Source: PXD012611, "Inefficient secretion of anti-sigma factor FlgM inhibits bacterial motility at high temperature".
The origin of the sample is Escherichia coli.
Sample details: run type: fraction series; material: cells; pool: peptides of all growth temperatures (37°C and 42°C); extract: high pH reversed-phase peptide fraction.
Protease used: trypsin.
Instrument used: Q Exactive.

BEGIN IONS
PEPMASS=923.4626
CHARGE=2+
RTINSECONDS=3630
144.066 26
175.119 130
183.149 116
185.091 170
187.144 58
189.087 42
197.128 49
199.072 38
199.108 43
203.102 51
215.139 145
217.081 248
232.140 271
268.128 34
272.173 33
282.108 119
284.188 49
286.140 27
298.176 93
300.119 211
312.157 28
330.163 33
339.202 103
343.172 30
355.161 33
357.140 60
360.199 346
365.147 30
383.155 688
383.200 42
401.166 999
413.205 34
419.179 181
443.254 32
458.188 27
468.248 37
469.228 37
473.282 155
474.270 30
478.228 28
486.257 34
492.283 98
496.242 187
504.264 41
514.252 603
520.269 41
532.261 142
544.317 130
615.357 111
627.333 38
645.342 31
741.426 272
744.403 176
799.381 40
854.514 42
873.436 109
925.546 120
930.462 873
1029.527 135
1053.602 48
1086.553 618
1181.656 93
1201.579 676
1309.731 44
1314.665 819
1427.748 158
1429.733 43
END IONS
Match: DTTTIIDGVGEEAAIQGR (99%)
Formula: C76H128N22O31
Mass error: -0.5 ppm
Matched intensity: 74%
Bonds covered: 15 of 17
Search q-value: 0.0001
Protein match: Chaperonin GroEL (groEL, P0A6F7)
Taxon: Escherichia coli
What each peak is:
175.119  y(1) +R
232.140  y(2) +G
360.199  y(3) +Q
473.282  y(4) +I
544.317  y(5) +A
615.357  y(6) +A
744.403  y(7) +E
873.436  y(8) +E
930.462  y(9) +G
1029.527  y(10) +V
1086.553  y(11) +G
1201.579  y(12) +D
1314.665  y(13) +I
1427.748  y(14) +I
217.081  b(2) +DT
419.179  b(4) +TT
532.261  b(5) +I
645.342  b(6) +I
343.172  y(3)-NH3
199.072  b(2)-H2O
300.119  b(3)-H2O
401.166  b(4)-H2O
514.252  b(5)-H2O
627.333  b(6)-H2O
799.381  b(8)-H2O
189.087  a(2)
504.264  a(5)
185.091  internal TT-H2O
187.144  internal TI-CO
197.128  internal TI-H2O
203.102  internal TT
215.139  internal TI
286.140  internal IDG